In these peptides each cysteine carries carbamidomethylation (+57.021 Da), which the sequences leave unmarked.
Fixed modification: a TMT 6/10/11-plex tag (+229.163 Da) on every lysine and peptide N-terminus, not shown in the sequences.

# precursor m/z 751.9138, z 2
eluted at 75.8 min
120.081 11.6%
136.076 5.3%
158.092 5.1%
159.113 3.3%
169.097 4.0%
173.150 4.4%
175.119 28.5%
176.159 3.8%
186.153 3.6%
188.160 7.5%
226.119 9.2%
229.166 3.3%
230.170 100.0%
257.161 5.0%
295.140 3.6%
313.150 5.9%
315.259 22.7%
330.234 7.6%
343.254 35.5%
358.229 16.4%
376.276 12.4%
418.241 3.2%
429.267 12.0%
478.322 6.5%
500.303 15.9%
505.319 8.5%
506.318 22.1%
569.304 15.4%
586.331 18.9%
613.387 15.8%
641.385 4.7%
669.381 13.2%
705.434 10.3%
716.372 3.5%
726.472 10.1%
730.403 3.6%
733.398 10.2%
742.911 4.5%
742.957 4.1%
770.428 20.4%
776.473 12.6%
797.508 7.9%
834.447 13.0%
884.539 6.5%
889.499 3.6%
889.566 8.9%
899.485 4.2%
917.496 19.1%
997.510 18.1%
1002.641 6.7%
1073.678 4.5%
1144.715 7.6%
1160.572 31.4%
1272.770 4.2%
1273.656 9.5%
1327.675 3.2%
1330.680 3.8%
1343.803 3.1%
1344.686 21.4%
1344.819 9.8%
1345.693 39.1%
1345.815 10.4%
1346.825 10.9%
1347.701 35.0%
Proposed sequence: LYYTFPAGSVR
Chance of being right: 0.99
Molecular formula: C69[13C]4H108N15[15N]O18 | Theoretical neutral mass: 1501.8132 Da | Precursor error: -0.1 ppm | Matched intensity: 56% | Cleavages seen: 7 of 10 | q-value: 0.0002 | Neutral mass: 1501.813 Da | Order not shown by the fragments: P6-A7, G8-V10
Peak identities: [(230.170, "cleaved tag"), (343.254, "b1"), (1160.572, "y10"), (175.119, "y1"), (315.259, "a1"), (506.318, "b2"), (770.428, "b4"), (917.496, "b5"), (586.331, "y6"), (997.510, "y9"), (569.304, "y6-NH3"), (669.381, "b3"), (834.447, "y8"), (120.081, "imm(F)"), (733.398, "y7"), (226.119, "PAG internal"), (478.322, "a2"), (313.150, "PAGS internal"), (136.076, "imm(Y)"), (158.092, "y1-NH3"), (257.161, "y2-NH3"), (641.385, "a3"), (742.911, "prec-H2O(2+)"), (899.485, "b5-H2O"), (169.097, "PA internal"), (889.499, "a5"), (716.372, "y7-NH3"), (418.241, "y4")]
Further peaks fit a co-eluting peptide: QAALLASIEK/2 at m/z 751.47, with y1 376.276, b2 429.267, b3 500.303, y2 505.319, b4 613.387, y4 705.434, b5 726.472, y5 776.473, b6 797.508, b7 884.539, y6 889.566, y7 1002.641, y8 1073.678, y9 1144.715

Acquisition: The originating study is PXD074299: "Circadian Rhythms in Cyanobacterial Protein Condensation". Sampled organism(s): Synechococcus elongatus PCC 7942 = FACHB-805. Experimental condition: strain: PCC 7942; time: dusk; extract: insoluble pellet fraction. For digestion, trypsin was used. The instrument was Orbitrap Fusion Lumos, and the fragmentation method was HCD.